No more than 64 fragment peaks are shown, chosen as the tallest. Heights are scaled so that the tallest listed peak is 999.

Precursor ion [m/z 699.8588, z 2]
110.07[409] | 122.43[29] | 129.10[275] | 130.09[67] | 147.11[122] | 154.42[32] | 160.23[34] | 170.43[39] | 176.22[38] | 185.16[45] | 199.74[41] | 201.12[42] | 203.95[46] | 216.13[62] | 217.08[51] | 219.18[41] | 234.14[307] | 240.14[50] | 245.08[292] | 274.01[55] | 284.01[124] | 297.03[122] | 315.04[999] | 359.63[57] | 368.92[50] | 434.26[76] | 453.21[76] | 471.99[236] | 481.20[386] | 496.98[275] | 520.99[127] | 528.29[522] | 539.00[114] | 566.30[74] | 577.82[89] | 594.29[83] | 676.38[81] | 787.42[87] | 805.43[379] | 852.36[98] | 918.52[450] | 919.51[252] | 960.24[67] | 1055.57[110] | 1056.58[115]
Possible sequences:
  DEVHLEELSLSK	0.99
Chemical formula: C60H99N15O23
Theoretical neutral mass: 1397.7038 Da
Share of listed intensity explained: 59%
Organism: Homo sapiens
Precursor neutral mass: 1397.703 Da
Stretches of unproven order: D1-E2, S9-L10
What each peak is: 110.07: imm(H) | 129.10: y(1)-H2O+ | 130.09: y(1)-NH3+ | 147.11: y(1)+ | 201.12: internal LS | 216.13: y(2)-H2O+ | 217.08: a(2)+ | 234.14: y(2)+ | 245.08: b(2)+ | 434.26: y(4)+ | 453.21: a(4)+ | 481.20: b(4)+ | 528.29: y(9)++ | 577.82: y(10)++ | 594.29: b(5)+ | 676.38: y(6)+ | 787.42: y(7)-H2O+ | 805.43: y(7)+ | 852.36: b(7)+ | 918.52: y(8)+ | 1055.57: y(9)+ | 1056.58: y(9)+ isotope

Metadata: The origin of the sample is Homo sapiens. How were the ions fragmented? By HCD.